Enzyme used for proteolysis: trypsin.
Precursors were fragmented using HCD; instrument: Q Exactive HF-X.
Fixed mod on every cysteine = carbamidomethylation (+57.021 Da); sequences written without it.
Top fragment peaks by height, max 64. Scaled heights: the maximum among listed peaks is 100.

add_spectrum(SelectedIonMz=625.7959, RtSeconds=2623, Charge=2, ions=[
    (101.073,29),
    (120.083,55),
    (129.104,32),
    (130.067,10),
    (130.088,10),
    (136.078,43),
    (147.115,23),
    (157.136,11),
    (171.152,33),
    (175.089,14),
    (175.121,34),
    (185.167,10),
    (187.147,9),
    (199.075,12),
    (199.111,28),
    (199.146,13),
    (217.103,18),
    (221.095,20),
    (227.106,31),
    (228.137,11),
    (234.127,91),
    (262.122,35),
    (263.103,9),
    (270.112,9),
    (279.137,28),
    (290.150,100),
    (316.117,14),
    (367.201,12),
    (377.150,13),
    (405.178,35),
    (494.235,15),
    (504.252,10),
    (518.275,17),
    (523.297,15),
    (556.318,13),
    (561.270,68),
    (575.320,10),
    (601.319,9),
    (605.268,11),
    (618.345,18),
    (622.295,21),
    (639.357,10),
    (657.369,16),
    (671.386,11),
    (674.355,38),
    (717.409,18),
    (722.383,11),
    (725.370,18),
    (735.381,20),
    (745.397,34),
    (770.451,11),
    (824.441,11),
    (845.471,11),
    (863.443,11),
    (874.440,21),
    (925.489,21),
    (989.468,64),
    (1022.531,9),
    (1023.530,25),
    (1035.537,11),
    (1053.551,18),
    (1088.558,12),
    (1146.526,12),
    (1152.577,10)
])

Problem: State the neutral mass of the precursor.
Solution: 1249.577 Da, calculated as (m/z − 1.00728) × 2.

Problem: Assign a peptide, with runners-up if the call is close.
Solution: NFDEALGVN(deam)DR, probability 0.99

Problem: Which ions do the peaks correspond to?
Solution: 120.083 Imm-F, 175.121 y1, 234.127 a2, 262.122 b2, 290.150 y2, 316.117 int DEA, 377.150 b3, 405.178 y3, 504.252 y4, 561.270 y5, 674.355 y6, 745.397 y7, 874.440 y8, 989.468 y9

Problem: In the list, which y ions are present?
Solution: y1, y2, y3, y4, y5, y6, y7, y8 and y9.

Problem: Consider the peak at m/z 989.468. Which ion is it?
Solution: Ion y9 is the peak at m/z 989.468: the last 9 residues (DEALGVNDR), charge 1+.

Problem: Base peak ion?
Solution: That's y2 at m/z 290.150, in other words the last 2 residues (DR), charge 1+.

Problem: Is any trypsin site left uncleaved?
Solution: Missed cleavages: none.